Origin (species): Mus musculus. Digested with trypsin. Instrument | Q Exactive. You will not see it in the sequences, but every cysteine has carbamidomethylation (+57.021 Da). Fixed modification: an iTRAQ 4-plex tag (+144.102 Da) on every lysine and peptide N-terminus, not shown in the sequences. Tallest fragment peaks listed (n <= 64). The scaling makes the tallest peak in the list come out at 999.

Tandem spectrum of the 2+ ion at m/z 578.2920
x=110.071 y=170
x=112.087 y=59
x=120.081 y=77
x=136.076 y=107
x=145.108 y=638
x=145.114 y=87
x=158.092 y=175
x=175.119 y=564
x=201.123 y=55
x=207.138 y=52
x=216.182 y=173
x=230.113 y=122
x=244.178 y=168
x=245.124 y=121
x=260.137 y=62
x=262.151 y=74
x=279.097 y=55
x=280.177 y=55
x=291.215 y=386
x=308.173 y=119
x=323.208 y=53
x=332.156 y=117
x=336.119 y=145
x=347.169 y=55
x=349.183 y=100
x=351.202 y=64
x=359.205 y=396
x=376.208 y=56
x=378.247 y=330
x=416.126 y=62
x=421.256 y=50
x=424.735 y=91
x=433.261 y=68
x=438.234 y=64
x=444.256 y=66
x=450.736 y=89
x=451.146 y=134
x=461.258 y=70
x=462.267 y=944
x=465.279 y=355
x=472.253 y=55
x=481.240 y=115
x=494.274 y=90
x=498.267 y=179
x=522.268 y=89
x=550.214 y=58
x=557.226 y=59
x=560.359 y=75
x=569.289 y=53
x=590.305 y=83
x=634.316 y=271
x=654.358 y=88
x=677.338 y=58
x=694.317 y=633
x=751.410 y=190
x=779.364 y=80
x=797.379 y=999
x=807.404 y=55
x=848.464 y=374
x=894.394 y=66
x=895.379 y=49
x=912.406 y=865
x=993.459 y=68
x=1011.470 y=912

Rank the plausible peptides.
VDYGDISSR (confidence 0.99)

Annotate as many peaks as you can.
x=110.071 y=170 [?]
x=112.087 y=59 [immonium R-NH3]
x=120.081 y=77 [?]
x=136.076 y=107 [immonium Y]
x=145.108 y=638 [intact tag]
x=145.114 y=87 [?]
x=158.092 y=175 [y1-NH3]
x=175.119 y=564 [y1]
x=201.123 y=55 [int IS]
x=207.138 y=52 [?]
x=216.182 y=173 [a1]
x=230.113 y=122 [?]
x=244.178 y=168 [b1]
x=245.124 y=121 [y2-NH3]
x=260.137 y=62 [?]
x=262.151 y=74 [y2]
x=279.097 y=55 [int DY]
x=280.177 y=55 [?]
x=291.215 y=386 [?]
x=308.173 y=119 [?]
x=323.208 y=53 [?]
x=332.156 y=117 [y3-NH3]
x=336.119 y=145 [int DYG]
x=347.169 y=55 [?]
x=349.183 y=100 [y3]
x=351.202 y=64 [?]
x=359.205 y=396 [b2]
x=376.208 y=56 [?]
x=378.247 y=330 [?]
x=416.126 y=62 [?]
x=421.256 y=50 [?]
x=424.735 y=91 [?]
x=433.261 y=68 [?]
x=438.234 y=64 [?]
x=444.256 y=66 [y4-H2O]
x=450.736 y=89 [?]
x=451.146 y=134 [int DYGD]
x=461.258 y=70 [?]
x=462.267 y=944 [y4]
x=465.279 y=355 [?]
x=472.253 y=55 [?]
x=481.240 y=115 [?]
x=494.274 y=90 [a3]
x=498.267 y=179 [?]
x=522.268 y=89 [b3]
x=550.214 y=58 [?]
x=557.226 y=59 [?]
x=560.359 y=75 [?]
x=569.289 y=53 [prec-H2O++]
x=590.305 y=83 [?]
x=634.316 y=271 [y6]
x=654.358 y=88 [?]
x=677.338 y=58 [?]
x=694.317 y=633 [b5]
x=751.410 y=190 [?]
x=779.364 y=80 [y7-H2O]
x=797.379 y=999 [y7]
x=807.404 y=55 [b6]
x=848.464 y=374 [?]
x=894.394 y=66 [y8-H2O]
x=895.379 y=49 [y8-NH3]
x=912.406 y=865 [y8]
x=993.459 y=68 [?]
x=1011.470 y=912 [?]

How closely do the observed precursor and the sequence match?
That is an error of +0.4 ppm, since the calculated m/z is 578.2918.